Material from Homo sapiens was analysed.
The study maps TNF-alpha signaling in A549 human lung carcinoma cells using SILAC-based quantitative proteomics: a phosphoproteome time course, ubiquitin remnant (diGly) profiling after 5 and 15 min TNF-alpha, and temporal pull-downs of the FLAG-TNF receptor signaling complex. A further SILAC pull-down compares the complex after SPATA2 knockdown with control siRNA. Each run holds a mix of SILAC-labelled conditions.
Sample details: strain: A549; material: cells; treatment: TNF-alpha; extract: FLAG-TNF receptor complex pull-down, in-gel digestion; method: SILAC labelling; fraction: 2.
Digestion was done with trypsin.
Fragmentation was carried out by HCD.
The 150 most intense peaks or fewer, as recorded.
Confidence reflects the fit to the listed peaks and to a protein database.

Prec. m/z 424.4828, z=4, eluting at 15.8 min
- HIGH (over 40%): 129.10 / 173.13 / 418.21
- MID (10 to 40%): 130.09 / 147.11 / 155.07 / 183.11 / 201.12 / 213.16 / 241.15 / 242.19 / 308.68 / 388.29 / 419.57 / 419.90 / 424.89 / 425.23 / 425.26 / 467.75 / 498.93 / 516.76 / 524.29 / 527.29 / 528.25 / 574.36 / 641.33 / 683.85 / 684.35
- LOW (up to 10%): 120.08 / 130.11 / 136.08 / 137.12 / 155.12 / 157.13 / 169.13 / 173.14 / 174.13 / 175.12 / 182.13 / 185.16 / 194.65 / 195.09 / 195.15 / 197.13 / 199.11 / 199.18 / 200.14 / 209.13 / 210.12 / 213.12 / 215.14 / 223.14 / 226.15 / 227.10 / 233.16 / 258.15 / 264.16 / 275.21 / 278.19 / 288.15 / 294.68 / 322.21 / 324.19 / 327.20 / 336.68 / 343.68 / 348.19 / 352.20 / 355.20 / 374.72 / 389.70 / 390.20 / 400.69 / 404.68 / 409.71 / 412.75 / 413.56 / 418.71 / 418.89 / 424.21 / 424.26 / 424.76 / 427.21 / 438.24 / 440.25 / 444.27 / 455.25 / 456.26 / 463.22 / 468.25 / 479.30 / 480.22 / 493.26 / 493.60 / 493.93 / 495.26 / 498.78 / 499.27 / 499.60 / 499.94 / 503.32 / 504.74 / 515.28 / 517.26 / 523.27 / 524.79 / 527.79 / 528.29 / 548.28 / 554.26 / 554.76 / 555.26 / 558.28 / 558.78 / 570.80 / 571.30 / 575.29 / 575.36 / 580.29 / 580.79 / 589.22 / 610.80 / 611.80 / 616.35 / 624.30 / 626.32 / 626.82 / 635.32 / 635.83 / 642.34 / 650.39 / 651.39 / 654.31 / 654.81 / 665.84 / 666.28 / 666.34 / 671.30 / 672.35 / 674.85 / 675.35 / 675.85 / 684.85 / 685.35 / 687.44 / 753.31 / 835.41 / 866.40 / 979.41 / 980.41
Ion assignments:
y1-H2O: 129.10
a2: 173.13
y13^2: 683.85
y13^2 M+1: 684.35
y1: 147.11
y14^3: 498.93
b2-H2O: 183.11
y5: 574.36
y10^2: 527.29
y1-NH3: 130.09
b2: 201.12
y3: 388.29
y11^2: 570.80
y14^3 M+1: 499.27
y10^2 M+1: 527.79
y11^2 M+1: 571.30
y2: 275.21
b13^2: 654.31
y13-H2O^2: 674.85
b9-H2O^2: 427.21
y13^2 M+2: 684.85
y6: 687.44
y13-H2O^2 M+1: 675.35
y9^2: 498.78
y3^2: 194.65
y1-H2O M+1: 130.11
y12-H2O^2: 626.32
y10^2 M+2: 528.29
a2 M+1: 174.13
y14^3 M+2: 499.60
b13^2 M+1: 654.81
y14^3 M+3: 499.94
y7^2: 412.75
b10^2: 504.74
y12^2: 635.32
y13-H2O^2 M+2: 675.85
y4: 503.32
y5 M+1: 575.36
y12^2 M+1: 635.83
y12-H2O^2 M+1: 626.82
internal-KPE: 355.20
y3^2 M+1: 195.15
y13^2 M+3: 685.35
Proposed sequence: SLKPESGGN(deam)HIADLKK
Confidence: 99%
Cleavages seen: 13 of 15
Organism: Homo sapiens
Precursor neutral mass: 1693.902 Da
Residues whose order the peaks leave open: S1-L2, G8-N9